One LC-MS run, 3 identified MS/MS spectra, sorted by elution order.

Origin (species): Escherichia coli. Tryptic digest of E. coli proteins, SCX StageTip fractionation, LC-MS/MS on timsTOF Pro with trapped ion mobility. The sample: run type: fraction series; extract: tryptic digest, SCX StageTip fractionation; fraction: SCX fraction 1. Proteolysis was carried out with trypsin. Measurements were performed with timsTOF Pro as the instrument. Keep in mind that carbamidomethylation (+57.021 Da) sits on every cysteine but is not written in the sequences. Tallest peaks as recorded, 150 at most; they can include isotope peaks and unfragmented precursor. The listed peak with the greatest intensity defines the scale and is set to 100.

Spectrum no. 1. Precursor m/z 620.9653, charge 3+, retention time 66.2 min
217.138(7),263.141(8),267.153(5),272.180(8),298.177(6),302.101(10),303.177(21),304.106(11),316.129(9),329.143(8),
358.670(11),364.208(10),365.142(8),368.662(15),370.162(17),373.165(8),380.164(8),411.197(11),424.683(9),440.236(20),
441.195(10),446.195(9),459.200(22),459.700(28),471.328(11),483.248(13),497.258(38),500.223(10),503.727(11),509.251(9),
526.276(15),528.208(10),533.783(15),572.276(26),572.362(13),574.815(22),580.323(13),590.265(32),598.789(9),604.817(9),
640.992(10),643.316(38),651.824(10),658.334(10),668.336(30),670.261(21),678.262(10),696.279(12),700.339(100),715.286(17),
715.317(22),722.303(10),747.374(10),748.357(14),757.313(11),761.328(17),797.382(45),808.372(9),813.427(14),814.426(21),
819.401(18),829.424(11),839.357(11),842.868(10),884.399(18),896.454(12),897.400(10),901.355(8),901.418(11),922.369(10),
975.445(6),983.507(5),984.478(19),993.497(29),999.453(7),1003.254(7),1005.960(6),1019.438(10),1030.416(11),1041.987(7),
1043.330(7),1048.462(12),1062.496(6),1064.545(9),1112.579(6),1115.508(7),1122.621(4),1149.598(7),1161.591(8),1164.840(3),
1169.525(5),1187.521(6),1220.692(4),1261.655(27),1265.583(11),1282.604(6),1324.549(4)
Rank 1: DKNDEIVSM[Oxidation]LGASYFR
ID confidence: strong
Competing matches: none
Modifications: oxidation on M9 | Chemical formula: C80H125N21O28S | Mass error: +0.9 ppm | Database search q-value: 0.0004 | Protein match: Glucans biosynthesis protein G (mdoG, P67556)
Ion assignments:
572.276,y4
643.316,y5
700.339,y6
715.317,b6
761.328,b14-H2O^2
797.382,b7-NH3
813.427,y7
884.399,b8-NH3
896.454,y8-CH4SO
901.418,b8
1048.462,b9

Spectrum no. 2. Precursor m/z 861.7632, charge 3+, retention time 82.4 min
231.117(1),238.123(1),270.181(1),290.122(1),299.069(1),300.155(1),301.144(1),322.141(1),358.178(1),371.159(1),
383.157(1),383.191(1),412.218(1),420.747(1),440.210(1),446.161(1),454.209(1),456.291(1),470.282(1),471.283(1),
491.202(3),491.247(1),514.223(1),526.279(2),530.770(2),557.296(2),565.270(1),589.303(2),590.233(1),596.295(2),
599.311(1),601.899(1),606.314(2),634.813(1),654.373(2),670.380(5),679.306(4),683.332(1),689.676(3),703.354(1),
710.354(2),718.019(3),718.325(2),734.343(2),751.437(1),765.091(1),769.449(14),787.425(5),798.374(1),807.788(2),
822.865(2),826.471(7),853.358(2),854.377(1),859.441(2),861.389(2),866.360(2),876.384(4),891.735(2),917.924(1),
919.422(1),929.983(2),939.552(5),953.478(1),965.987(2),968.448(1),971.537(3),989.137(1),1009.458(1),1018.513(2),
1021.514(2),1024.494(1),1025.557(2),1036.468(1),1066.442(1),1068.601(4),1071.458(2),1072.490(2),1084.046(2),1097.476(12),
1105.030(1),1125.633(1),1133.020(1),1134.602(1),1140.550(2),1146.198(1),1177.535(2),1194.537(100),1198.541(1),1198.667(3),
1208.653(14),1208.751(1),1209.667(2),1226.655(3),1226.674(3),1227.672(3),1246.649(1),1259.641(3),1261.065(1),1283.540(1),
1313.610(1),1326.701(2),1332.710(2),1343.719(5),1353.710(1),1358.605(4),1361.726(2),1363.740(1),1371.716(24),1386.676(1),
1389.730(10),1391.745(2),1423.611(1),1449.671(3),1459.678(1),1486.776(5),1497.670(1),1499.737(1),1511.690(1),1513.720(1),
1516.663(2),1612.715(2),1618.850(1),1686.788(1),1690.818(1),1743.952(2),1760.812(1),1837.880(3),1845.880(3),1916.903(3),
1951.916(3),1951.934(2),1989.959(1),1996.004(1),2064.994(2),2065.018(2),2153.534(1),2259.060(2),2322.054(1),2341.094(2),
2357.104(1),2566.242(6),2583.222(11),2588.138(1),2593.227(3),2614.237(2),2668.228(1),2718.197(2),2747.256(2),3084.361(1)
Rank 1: ERGTLLVGLEGTYPPFSFQGDDGK
ID confidence: very strong
Competing matches: none
Modifications: none | Chemical formula: C116H175N29O38 | Mass error: +1.0 ppm | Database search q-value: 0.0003 | Protein match: L-cystine-binding protein TcyJ (tcyJ, P0AEM9)
Ion assignments:
270.181,int. LVG
300.155,int. GLE
301.144,y3-H2O
470.282,b9^2
491.202,y5
526.279,b10-NH3^2
557.296,b5
670.380,b6
679.306,y12^2
751.437,b7-H2O
769.449,b7
822.865,y15^2
826.471,b8
853.358,y8
939.552,b9
1068.601,b10
1097.476,y10
1125.633,b11
1140.550,y22-H2O^2
1177.535,y11-NH3
1194.537,y11
1198.667,a12
1208.653,b12-H2O
1226.674,b12
1227.672,b12 isotope
1361.726,a13
1371.716,b13-H2O
1389.730,b13
1486.776,b14
1497.670,y14-H2O

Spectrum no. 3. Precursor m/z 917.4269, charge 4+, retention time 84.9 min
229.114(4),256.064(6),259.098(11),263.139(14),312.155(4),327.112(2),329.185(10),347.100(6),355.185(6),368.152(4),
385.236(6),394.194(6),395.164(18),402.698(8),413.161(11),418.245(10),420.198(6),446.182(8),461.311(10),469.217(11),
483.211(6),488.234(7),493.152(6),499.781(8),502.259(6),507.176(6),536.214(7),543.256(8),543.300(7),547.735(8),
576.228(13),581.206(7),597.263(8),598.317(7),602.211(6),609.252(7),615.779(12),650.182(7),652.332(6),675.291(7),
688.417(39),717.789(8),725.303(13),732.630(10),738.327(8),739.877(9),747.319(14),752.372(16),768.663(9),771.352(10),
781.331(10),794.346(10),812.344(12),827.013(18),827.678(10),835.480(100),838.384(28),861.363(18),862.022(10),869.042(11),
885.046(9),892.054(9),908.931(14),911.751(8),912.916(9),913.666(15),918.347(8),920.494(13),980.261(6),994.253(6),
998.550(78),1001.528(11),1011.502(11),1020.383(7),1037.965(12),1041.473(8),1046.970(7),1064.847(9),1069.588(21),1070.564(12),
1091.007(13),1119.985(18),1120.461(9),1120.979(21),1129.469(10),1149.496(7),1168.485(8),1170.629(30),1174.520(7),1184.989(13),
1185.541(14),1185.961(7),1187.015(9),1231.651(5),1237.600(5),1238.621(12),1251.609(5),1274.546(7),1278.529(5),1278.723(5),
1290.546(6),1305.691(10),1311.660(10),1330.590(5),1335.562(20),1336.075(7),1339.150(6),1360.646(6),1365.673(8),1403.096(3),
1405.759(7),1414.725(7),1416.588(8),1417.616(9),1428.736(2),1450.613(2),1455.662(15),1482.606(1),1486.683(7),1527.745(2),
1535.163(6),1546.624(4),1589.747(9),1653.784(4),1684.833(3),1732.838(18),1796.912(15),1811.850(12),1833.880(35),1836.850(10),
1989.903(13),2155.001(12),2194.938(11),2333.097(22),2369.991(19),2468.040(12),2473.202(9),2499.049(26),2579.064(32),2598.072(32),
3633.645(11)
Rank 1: INTDCDKTDGFVITHGTDTM[Oxidation]EETAYFLDLTVK
ID confidence: strong
Competing matches: none
Modifications: oxidation on M20 | Chemical formula: C158H244N38O58S2 | Mass error: +0.9 ppm | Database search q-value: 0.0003 | Protein match: L-asparaginase 2 (ansB, P00805)
Ion assignments:
312.155,b3-NH3
329.185,b3
418.245,y7^2
493.152,int. DTM[Oxidation]E
499.781,y8^2
507.176,int. TM[Oxidation]EE
675.291,b12-NH3^2
688.417,y6
835.480,y7
912.916,precursor-H2O^4
998.550,y8
1037.965,b19-NH3^2
1069.588,y9
1119.985,b20^2
1120.461,b10
1170.629,y10
1290.546,b23-H2O^2
1416.588,b25^2
1428.736,y12
2598.072,b23